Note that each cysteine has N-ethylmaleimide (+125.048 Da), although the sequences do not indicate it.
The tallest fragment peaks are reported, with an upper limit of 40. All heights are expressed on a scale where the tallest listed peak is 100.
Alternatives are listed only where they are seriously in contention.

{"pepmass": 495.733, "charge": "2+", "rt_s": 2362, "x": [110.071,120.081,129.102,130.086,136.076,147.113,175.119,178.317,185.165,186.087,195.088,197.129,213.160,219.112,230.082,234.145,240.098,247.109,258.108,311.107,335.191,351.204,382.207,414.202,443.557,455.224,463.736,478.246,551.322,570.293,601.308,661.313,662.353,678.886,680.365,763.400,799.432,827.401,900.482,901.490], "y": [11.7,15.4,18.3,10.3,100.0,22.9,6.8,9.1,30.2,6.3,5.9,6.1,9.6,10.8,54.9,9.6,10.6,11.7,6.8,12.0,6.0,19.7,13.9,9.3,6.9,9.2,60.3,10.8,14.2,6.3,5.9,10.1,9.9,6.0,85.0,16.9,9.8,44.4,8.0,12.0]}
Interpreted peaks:
y1 +K 147.11
y3 +GF 351.20
y5 +SI 551.32
y6 +E 680.37
y7 +M(ox) 827.40
y7 2+ 414.20
b2 +YM(ox) 311.11
y1-H2O 129.10
y1-NH3 130.09
y6-H2O 662.35
y7-CH4SO 763.40
y7-CH4SO 2+ 382.21
b2-CH4SO 247.11
parent-CH4SO 2+ 463.74
imm(F) 120.08
imm(Y) 136.08
Interpretation: YM(ox)ESIGFK
Probability correct: 99%
Elemental formula: C45H67N9O14S | Theoretical neutral mass: 989.4528 Da | Intensity explained: 63% | Cleavages seen: 5 of 7 | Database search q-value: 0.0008 | Measured neutral mass: 989.451 Da

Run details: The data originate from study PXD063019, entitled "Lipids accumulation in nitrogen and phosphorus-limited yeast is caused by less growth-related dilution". Species in the dataset: Yarrowia lipolytica and Rhodotorula toruloides. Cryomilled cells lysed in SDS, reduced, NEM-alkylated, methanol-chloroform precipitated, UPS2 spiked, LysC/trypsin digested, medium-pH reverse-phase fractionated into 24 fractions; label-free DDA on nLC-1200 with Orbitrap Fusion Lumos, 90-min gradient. Conditions of this sample: strain: IFO0880; material: cells; method: label-free data-dependent acquisition, Orbitrap Fusion Lumos. Proteins were subjected to digestion with trypsin. How were the ions fragmented? By HCD.